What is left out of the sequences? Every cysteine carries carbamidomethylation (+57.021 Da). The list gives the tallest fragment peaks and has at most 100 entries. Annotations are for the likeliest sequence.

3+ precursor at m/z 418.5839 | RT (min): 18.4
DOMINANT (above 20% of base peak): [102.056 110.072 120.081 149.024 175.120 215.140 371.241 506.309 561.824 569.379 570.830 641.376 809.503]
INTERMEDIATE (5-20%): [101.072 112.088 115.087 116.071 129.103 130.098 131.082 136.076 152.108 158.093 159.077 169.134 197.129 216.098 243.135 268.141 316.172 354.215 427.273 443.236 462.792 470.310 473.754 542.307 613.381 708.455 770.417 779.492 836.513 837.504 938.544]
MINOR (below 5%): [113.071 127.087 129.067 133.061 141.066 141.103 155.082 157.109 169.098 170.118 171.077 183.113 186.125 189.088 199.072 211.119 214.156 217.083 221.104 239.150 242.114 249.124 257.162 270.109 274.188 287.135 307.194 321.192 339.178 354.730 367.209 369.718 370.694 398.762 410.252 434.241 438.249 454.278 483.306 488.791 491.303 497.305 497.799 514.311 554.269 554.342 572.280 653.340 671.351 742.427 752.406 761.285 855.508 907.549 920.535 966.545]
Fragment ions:
506.31 y10²⁺
175.12 y1
215.14 a2
570.83 y11²⁺
371.24 y3
561.82 y11-H2O²⁺
569.38 y5
102.06 imm. E
131.08 int(SA-CO)
354.22 y3-NH3
470.31 y4
836.51 y8-NH3
169.13 int(VP-CO)
197.13 int(VP)
159.08 int(SA)
243.14 b2
462.79 y9²⁺
427.27 y8²⁺
708.46 y6-NH3
112.09 imm. R-NH3
216.10 int(SAG)
158.09 y1-NH3
779.49 y7-NH3
101.07 int(AG-CO)
129.07 int(AG)
907.55 y9-NH3
186.13 y3²⁺
497.80 y10-NH3²⁺
199.07 int(ES-H2O)
189.09 int(ES-CO)
257.16 y2-NH3
157.11 y1-H2O
217.08 int(ES)
354.73 y6-NH3²⁺
454.28 y9-NH3²⁺
287.14 int(SAGA)
497.31 y10-H2O²⁺
274.19 y2
398.76 y7²⁺
141.07 int(SA-H2O)
Rank 1: LESAGARVVPVR (prob. 0.99)
Modified residues: none | Share of listed intensity explained: 65% | Bonds covered: 10 of 11 | Taxon: Homo sapiens | Neutral mass: 1252.730 Da | Order not fixed by the main ion series: A6-R7

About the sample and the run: Sample organism: Homo sapiens. Recorded for this sample: strain: EBV-transformed B-lymphoblastoid cell line; material: cells; medium: RPMI with 10% fetal calf serum; extract: HLA-DQ bound peptides, anti-DQ affinity purification and acid elution; method: nano-LC C18, Q Exactive data-dependent acquisition, positive mode. Fragmentation | HCD.